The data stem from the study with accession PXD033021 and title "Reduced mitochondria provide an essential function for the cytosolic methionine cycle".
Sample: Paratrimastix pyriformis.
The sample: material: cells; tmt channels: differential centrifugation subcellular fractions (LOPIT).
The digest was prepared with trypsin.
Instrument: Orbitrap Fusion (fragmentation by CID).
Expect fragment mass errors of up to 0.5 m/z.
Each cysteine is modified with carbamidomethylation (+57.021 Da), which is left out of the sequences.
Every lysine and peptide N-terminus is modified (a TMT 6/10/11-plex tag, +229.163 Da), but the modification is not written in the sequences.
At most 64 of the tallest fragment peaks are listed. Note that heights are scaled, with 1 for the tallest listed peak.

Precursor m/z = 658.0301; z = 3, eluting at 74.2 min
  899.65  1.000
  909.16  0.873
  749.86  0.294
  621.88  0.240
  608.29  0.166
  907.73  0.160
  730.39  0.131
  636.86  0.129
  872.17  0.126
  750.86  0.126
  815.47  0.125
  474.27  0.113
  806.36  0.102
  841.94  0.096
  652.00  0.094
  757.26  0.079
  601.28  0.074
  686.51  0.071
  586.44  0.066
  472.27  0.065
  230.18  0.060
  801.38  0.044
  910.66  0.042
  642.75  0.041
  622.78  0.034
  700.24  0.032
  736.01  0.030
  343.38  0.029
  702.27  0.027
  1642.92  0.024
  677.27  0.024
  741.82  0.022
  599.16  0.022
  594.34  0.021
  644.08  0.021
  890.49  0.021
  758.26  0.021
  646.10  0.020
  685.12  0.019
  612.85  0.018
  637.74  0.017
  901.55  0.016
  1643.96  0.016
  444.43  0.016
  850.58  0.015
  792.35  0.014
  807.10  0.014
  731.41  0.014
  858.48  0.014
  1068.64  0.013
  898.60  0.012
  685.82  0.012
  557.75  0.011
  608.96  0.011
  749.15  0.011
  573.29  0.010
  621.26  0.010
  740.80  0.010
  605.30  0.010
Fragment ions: y4 = 474.27, y6 = 700.24, y7 = 757.26, y9^2+ = 586.44, y10^2+ = 621.88, y11^2+ = 686.51, y13^2+ = 815.47, b1 = 343.38, b2 = 472.27, b3 = 601.28, b4 = 730.39, b5 = 801.38, b7^2+ = 608.29, b8^2+ = 636.86, b10^2+ = 749.86, b12^2+ = 841.94, b13^2+ = 899.65, y12-H2O^2+ = 741.82, b13-H2O^2+ = 890.49, a4 = 702.27, b11^2+ or y13-H2O^2+ = 806.36, precursor-H2O^3+ = 652.00, b4 M+1 = 731.41, y7 M+1 = 758.26
Plausible peptides:
1) LEEEAGKGPELADR (99%)
Formula: C79[13C]8H144N20[15N]2O29
Calculated monoisotopic mass: 1971.0679 Da
Error: +0.3 ppm
Bond coverage: 10 of 13
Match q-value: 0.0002
Source protein: Pre-mRNA-processing factor 6 (PAPYR_10087, A0ABQ8U9I2)
Protein positions: 102-115
Organism: Paratrimastix pyriformis
Order not fixed by the main ion series: G6-K7, P9-E10, L11-A12